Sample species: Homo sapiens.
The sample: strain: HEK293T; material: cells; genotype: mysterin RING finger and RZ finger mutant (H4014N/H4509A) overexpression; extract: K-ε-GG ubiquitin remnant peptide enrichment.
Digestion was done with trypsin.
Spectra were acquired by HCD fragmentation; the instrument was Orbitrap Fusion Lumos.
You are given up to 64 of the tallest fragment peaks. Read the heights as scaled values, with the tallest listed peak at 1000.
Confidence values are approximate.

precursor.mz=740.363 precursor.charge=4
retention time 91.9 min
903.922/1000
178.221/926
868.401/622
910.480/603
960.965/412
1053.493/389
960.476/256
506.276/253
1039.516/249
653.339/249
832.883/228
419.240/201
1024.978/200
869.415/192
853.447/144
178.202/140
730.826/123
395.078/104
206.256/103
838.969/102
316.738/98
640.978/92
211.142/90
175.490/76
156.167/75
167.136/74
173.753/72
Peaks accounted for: 419.240 -> y3, 506.276 -> y4, 653.339 -> y5, 730.826 -> b11-H2O(2+), 832.883 -> b12(2+), 853.447 -> y7, 868.401 -> b13(2+), 903.922 -> b14(2+), 910.480 -> y8, 960.476 -> b15(2+), 1024.978 -> b16(2+), 1039.516 -> y9, 1053.493 -> b17(2+)
Leading candidate: HK(gg)DAWRQPEDTWAALEGLSFSPFR (0.90)
Mods: a diglycine remnant of ubiquitin on K2 | Molecular formula: C134H192N38O39 | Calculated mass: 2957.4209 Da | Cleavages seen: 9 of 23 | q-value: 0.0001 | Neutral mass: 2957.423 Da